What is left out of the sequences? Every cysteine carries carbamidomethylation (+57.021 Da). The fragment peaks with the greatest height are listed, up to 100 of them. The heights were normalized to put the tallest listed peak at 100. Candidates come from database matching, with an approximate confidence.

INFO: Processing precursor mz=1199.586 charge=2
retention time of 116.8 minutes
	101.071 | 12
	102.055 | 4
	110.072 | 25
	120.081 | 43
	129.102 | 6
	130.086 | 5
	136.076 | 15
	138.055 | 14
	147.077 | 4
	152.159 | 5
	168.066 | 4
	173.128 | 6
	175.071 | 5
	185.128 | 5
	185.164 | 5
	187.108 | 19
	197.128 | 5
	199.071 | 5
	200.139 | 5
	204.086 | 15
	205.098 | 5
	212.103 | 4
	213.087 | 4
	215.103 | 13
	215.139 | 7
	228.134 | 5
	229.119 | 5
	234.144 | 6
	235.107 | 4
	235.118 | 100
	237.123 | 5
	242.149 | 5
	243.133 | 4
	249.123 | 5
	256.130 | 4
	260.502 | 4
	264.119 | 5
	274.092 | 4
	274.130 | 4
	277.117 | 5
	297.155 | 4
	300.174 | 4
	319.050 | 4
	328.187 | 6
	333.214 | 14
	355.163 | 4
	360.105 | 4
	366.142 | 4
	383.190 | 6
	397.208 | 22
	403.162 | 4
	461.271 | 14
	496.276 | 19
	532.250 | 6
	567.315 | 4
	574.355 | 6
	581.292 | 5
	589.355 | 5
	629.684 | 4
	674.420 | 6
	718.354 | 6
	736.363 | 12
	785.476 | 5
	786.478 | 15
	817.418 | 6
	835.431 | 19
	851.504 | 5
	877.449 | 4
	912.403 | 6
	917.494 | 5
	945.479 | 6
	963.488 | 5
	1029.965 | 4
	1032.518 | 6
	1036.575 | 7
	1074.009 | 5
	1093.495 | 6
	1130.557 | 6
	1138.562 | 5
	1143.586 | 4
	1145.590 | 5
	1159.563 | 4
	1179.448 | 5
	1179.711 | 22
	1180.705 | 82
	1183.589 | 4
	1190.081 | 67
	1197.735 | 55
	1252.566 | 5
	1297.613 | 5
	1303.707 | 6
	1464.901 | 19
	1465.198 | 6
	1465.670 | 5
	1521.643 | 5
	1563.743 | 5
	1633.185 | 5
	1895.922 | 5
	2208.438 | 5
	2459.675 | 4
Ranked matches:
1. HPSVESVVQCEIDEDVIQVSK via the M+1 peak (90%)
Share of listed intensity explained: 37%
Cleavages seen: 12 of 20
From protein: Spermidine synthase (SRM, P19623)
Protein positions: 114-134
Residues the ladder does not order: S3-V7, C10-E11, E14-V16, S20-K21
Peak identities: 101.071 -> imm(Q) | 102.055 -> imm(E) | 110.072 -> imm(H) | 129.102 -> y1-H2O | 130.086 -> y1-NH3 | 234.144 -> y2 | 235.118 -> b2 | 328.187 -> internal-DVI | 333.214 -> y3 | 360.105 -> internal-DED | 403.162 -> internal-CEI | 461.271 -> y4 | 532.250 -> b5-H2O | 574.355 -> y5 | 718.354 -> b7-H2O | 736.363 -> b7 | 817.418 -> b8-H2O | 835.431 -> b8 | 912.403 -> b16^2+ | 917.494 -> y8 | 945.479 -> b9-H2O | 963.488 -> b9 | 1032.518 -> y9 | 1074.009 -> b19-NH3^2+ | 1130.557 -> y20^2+ | 1190.081 -> parent-H2O^2+ | 1252.566 -> b11

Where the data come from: Species sampled: Homo sapiens. Recorded for this sample: strain: SH-SY5Y; material: cells; genotype: tetracycline-inducible TrkA expression, induced; treatment: NGF, unstimulated control (SILAC mix); method: Q Exactive, triple SILAC labelling; extract: whole proteome, fractionated; silac time points: 0, 24, 48 h; fraction: F8. Proteolytic enzyme: trypsin. Ion dissociation was performed by HCD.